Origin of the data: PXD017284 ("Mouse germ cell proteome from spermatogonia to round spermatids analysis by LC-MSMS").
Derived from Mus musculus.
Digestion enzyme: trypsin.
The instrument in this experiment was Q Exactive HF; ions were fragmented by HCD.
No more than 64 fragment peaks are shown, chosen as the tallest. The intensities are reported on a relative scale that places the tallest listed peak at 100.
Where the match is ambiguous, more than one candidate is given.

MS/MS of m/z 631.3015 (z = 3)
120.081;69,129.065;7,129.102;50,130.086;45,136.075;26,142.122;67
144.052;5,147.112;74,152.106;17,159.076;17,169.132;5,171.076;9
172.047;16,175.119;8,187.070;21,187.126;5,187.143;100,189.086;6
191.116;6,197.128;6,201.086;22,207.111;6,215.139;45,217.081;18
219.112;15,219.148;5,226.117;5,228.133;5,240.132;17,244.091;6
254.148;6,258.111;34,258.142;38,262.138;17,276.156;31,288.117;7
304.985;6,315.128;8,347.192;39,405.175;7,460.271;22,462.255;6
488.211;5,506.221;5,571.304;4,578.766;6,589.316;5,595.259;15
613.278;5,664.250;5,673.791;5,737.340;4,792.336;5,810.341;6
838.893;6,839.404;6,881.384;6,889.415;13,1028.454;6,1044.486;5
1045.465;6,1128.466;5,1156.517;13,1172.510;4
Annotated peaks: 147.11 [y(1)], 276.16 [y(2)], 347.19 [y(3)], 460.27 [y(4)], 613.28 [y(5)], 839.40 [y(15)++], 215.14 [b(2)], 129.10 [y(1)-H2O], 130.09 [y(1)-NH3], 258.14 [y(2)-H2O], 595.26 [y(5)-H2O], 810.34 [y(7)-H2O], 881.38 [y(8)-H2O], 1028.45 [y(9)-H2O], 1156.52 [y(10)-H2O], 578.77 [y(10)-H2O++], 737.34 [y(13)-H2O++], 197.13 [b(2)-H2O], 254.15 [b(3)-H2O], 187.14 [a(2)], 159.08 [internal-TG], 187.07 [internal-GE], 191.12 [internal-AF-CO], 201.09 [internal-EA], 219.11 [internal-AF], 228.13 [internal-VQ], 288.12 [internal-TGE], 405.18 [internal-GEAF], 120.08 [Imm-F]
Best hit: ITGEAFVQFASQELAEK plus an aluminium ion in place of three protons (+23.958 Da), site not determined, 0.40
Observed mass: 1890.883 Da